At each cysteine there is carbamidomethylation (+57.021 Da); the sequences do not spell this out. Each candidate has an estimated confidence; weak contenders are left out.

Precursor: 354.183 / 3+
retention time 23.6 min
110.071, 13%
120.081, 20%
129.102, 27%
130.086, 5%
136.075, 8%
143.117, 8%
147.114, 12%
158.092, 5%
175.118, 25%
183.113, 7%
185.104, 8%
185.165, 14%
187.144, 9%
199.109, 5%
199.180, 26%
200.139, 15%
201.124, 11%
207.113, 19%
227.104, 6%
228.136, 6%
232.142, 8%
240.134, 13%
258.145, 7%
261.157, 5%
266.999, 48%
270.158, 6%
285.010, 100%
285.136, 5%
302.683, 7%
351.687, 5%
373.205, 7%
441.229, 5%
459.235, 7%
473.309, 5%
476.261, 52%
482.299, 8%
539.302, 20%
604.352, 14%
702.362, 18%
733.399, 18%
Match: MNLYGLHGR
Confidence: 99%
Runners-up: none found
Modified residues: none
Elemental formula: C46H73N15O12S
Calculated mass: 1059.5284 Da
Explained intensity: 19%
Backbone bonds with an ion: 5 of 8
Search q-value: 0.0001
Residues whose order the peaks leave open: M1-L3, G5-L6
Assignments:
y1	175.12
y5	539.30
y6	702.36
immonium H	110.07
immonium Y	136.08
y2	232.14
y3²⁺	185.10
y5²⁺	270.16
y6²⁺	351.69
y1-NH3	158.09

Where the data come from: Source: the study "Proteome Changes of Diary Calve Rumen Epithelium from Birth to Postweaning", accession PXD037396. The origin of the sample is Bos taurus. Sample details: strain: Holstein; material: rumen epithelium. enzyme=trypsin. Tandem mass spectra were obtained on Q Exactive HF by means of HCD fragmentation.